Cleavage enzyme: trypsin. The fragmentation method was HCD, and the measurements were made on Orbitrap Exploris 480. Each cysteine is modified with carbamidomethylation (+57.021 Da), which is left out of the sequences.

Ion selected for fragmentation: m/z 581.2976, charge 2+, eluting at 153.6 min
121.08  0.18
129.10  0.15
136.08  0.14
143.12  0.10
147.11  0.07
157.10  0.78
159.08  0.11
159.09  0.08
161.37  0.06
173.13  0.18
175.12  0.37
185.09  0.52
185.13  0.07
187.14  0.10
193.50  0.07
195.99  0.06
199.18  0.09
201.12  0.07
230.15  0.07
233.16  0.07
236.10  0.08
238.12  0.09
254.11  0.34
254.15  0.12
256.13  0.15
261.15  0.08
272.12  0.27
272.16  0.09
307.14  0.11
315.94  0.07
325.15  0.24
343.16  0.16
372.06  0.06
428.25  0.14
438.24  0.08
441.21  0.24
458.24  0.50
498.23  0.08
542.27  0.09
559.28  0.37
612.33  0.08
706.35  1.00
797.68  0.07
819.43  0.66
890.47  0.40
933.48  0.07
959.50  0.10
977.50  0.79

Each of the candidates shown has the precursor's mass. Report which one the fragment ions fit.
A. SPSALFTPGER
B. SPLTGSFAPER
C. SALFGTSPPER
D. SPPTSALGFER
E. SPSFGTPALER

A.

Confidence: 99%
Fragment matches:
175.12	y1
458.24	y4
559.28	y5
706.35	y6
819.43	y7
890.47	y8
977.50	y9
185.09	b2
272.12	b3
343.16	b4
441.21	y4-NH3
959.50	y9-H2O
254.11	b3-H2O
325.15	b4-H2O
438.24	b5-H2O
157.10	a2
159.08	internal SA
185.13	internal AL
238.12	internal PSA-H2O
254.15	internal SAL-H2O
256.13	internal PSA
272.16	internal SAL